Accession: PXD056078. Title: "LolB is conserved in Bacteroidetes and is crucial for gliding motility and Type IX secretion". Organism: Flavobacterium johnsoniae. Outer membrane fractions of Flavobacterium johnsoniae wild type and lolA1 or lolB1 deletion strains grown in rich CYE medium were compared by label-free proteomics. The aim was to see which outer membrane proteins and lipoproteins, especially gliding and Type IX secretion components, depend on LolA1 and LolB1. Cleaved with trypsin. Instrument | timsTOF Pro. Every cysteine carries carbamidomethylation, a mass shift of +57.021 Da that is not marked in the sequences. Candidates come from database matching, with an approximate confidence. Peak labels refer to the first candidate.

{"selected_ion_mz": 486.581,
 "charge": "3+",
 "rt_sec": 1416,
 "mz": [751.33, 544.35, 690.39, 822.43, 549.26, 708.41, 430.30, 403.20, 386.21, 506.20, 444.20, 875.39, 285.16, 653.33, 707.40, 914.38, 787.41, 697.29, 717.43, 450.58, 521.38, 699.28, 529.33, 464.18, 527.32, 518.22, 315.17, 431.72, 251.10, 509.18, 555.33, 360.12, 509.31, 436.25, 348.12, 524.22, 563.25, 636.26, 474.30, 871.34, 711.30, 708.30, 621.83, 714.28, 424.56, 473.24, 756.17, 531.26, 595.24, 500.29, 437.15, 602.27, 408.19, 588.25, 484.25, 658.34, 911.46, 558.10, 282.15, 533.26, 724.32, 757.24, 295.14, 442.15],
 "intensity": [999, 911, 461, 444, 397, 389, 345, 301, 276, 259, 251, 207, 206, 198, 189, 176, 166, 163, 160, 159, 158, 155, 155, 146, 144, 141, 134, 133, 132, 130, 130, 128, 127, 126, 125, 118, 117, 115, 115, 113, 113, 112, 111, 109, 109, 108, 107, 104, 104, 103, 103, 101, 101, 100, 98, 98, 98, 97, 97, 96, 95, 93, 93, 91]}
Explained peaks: 430.30 -> y4, 544.35 -> y5, 707.40 -> y6, 822.43 -> y7, 386.21 -> b4, 549.26 -> b5, 751.33 -> b7, 914.38 -> b8, 527.32 -> y5-NH3, 690.39 -> y6-NH3, 531.26 -> b5-H2O, 506.20 -> b9-NH3++, 251.10 -> internal YS, 285.16 -> internal NAV, 464.18 -> internal DYNA
Sequence: AKADYSDYNAVIK
P(correct): 99%
Modified residues: none
Elemental formula: C65H100N16O22
Explained intensity: 44%
Cleavages seen: 6 of 12
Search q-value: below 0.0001
Taxon: Flavobacterium johnsoniae